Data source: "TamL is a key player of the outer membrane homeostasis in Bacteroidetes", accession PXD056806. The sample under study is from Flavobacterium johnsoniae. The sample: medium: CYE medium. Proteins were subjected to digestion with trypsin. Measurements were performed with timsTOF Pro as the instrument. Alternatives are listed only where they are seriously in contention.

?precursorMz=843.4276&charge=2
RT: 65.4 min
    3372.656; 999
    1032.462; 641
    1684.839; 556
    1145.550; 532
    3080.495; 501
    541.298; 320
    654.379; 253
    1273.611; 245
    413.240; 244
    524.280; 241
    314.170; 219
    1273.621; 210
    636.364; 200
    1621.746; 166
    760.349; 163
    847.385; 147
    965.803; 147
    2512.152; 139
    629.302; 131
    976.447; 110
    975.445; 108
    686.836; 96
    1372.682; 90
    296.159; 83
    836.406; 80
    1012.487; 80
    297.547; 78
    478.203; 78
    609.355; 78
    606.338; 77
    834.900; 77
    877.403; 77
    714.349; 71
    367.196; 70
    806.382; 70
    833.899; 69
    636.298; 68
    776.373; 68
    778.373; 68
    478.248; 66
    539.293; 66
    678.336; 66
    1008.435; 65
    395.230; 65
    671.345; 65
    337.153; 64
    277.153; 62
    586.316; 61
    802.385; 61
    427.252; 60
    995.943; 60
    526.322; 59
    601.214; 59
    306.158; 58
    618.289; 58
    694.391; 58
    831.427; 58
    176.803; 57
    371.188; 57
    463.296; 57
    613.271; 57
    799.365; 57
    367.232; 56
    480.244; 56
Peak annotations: [(613.271, "y5"), (760.349, "y6"), (847.385, "y7"), (975.445, "y8"), (1032.462, "y9"), (1145.550, "y10"), (1273.611, "y11"), (1372.682, "y12"), (686.836, "y12^2"), (314.170, "b3"), (413.240, "b4"), (541.298, "b5"), (654.379, "b6"), (480.244, "y4-H2O"), (678.336, "y12-NH3^2"), (296.159, "b3-H2O"), (395.230, "b4-H2O"), (524.280, "b5-NH3"), (636.364, "b6-H2O"), (834.900, "p-NH3^2"), (976.447, "y8 13C")]
Peptide candidates:
1. ELAVQIGQSFDTYSK (confidence 99%)
Modified residues: none | Chemical formula: C75H116N18O26 | Monoisotopic mass: 1684.8308 Da | Intensity explained: 44% | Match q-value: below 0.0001 | Measured neutral mass: 1684.841 Da